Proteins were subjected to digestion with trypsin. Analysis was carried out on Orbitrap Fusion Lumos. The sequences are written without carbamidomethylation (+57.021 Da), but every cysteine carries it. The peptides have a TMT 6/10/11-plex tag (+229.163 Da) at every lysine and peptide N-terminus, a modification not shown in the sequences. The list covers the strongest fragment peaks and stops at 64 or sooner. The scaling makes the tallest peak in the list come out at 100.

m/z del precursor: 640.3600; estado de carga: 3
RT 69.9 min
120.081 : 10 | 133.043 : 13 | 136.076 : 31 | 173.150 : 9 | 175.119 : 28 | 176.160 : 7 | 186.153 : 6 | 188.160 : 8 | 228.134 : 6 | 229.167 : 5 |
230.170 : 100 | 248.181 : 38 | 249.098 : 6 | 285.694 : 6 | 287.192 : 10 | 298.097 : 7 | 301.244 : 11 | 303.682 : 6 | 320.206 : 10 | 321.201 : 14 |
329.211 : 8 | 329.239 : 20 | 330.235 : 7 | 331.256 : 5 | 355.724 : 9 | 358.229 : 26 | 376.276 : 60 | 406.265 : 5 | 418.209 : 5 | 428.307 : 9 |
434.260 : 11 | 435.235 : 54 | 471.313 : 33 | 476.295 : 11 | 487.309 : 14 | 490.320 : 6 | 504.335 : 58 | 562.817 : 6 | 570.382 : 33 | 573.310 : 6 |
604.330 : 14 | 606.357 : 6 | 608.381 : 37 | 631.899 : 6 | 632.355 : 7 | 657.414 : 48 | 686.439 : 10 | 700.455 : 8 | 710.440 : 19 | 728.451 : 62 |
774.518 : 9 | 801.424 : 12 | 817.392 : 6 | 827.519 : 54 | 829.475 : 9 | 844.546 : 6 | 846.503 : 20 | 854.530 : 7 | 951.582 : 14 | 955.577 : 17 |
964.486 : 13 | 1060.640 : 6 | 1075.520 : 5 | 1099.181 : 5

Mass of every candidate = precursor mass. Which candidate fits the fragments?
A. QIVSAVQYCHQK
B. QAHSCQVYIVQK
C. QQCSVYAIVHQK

Choose A, QIVSAVQYCHQK.

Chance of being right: 99%
Fragment ions: imm(C(cam)) (133.04), imm(Y) (136.08), int VQ (228.13), tag ion (230.17), int CH (298.10), y3^2+ (321.20), a1 (330.24), b1 (358.23), y1 (376.28), b2 (471.31), y2-NH3 (487.31), y2 (504.34), b3 (570.38), b4 (657.41), a5 (700.46), b5-H2O (710.44), b5 (728.45), y4 (801.42), b6 (827.52), b7 (955.58), y5 (964.49), y6-NH3 (1075.52)